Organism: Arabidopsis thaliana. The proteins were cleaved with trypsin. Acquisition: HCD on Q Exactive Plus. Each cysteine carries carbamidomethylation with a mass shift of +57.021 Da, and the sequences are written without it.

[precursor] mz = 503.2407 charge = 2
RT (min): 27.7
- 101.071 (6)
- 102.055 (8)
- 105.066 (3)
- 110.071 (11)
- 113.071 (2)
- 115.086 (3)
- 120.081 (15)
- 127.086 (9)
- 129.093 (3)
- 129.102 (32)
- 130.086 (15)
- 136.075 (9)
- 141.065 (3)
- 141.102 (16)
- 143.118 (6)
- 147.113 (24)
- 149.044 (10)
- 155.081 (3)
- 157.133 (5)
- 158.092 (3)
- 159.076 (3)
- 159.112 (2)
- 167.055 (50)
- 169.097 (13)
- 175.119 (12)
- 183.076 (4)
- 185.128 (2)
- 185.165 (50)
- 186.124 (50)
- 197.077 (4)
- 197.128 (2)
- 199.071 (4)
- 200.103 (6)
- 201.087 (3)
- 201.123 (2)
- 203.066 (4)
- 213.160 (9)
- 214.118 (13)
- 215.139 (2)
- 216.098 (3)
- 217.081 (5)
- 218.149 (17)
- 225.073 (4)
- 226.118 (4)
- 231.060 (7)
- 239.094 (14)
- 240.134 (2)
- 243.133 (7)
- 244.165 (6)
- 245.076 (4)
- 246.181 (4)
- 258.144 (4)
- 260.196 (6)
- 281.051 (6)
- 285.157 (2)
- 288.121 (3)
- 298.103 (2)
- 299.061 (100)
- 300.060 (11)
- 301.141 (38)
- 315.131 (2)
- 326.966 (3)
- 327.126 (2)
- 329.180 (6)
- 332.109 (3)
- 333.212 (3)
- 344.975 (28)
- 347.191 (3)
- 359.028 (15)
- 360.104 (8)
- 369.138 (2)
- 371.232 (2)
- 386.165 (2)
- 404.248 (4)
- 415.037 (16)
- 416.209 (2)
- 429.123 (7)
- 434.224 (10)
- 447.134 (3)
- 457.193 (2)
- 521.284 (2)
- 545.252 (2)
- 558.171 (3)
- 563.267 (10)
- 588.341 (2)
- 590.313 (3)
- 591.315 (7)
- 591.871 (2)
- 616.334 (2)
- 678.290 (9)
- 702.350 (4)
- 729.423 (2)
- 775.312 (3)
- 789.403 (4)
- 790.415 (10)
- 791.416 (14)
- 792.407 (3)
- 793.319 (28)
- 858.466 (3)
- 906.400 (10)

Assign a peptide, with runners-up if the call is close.
VLDDESEAK
Confidence in the match: 0.99

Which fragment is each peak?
[(147.113, "y1"), (218.149, "y2"), (347.191, "y3"), (434.224, "y4"), (563.267, "y5"), (678.290, "y6"), (793.319, "y7"), (906.400, "y8"), (213.160, "b2"), (129.102, "y1-H2O"), (130.086, "y1-NH3"), (201.123, "y2-NH3"), (329.180, "y3-H2O"), (416.209, "y4-H2O"), (545.252, "y5-H2O"), (775.312, "y7-H2O"), (185.165, "a2"), (332.109, "internal DES"), (360.104, "internal DDE"), (447.134, "internal DDES"), (102.055, "immonium E")]
Further peaks fit a co-eluting peptide: NVAQADASVK, charge 2, m/z 501.76; its peaks: b2 214.118, y2 246.181, b3 285.157, y3 333.212, y4 404.248, y6 590.313, y8 789.403